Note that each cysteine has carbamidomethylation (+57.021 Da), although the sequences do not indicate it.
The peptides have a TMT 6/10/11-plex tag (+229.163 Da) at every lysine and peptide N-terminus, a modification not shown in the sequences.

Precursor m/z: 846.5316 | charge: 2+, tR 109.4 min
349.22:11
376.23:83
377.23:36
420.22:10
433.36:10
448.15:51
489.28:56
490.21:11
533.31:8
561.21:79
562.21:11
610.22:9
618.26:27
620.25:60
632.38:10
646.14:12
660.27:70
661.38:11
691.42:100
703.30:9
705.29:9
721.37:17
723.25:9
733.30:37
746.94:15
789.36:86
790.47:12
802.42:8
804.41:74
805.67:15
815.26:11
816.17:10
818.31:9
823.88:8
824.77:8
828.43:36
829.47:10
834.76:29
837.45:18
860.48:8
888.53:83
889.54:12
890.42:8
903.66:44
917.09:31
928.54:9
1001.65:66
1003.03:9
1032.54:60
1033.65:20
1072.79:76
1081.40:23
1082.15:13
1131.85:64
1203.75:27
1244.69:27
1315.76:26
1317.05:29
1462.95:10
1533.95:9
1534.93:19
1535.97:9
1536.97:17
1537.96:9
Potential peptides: {"FALVEVIAMIK": "99%"}
Modifications: only the fixed ones; Theoretical neutral mass: 1691.0461 Da; Error: +1.5 ppm; Bond coverage: 10 of 10; From protein: Cytoplasmic FMR1-interacting protein 1 (CYFIP1, Q7L576); Residues: 449-459; Species: Homo sapiens; Neutral mass: 1691.049 Da
Fragment matches:
- y4, 691.42
- b5, 789.36
- b6, 888.53
- y1, 376.23
- b3, 561.21
- b8, 1072.79
- y5, 804.41
- b4, 660.27
- b7, 1001.65
- y8, 1131.85
- y7, 1032.54
- y3, 620.25
- y2, 489.28
- b2, 448.15
- y6, 903.66
- b9, 1203.75
- y9, 1244.69
- y10, 1315.76
- y7 isotope, 1033.65
- prec-H2O 2+, 837.45
- b5 isotope, 790.47
- b6 isotope, 889.54
- b3 isotope, 562.21
- b4 isotope, 661.38
- y2 isotope, 490.21
- a1, 349.22
- a2, 420.22
- a4, 632.38
- a3, 533.31
- a6, 860.48

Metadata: Taxonomy: Homo sapiens. The sample: material: cells (streptavidin-enriched proximity-labeled proteins); genotype: doxycycline-inducible AT1R-APEX overexpression; extract: biotin-streptavidin enrichment; method: TMT multiplexed labeling, Orbitrap. The peptides result from digestion with trypsin. The peptide ions were fragmented by CID. Fragment tolerance: 0.5 m/z.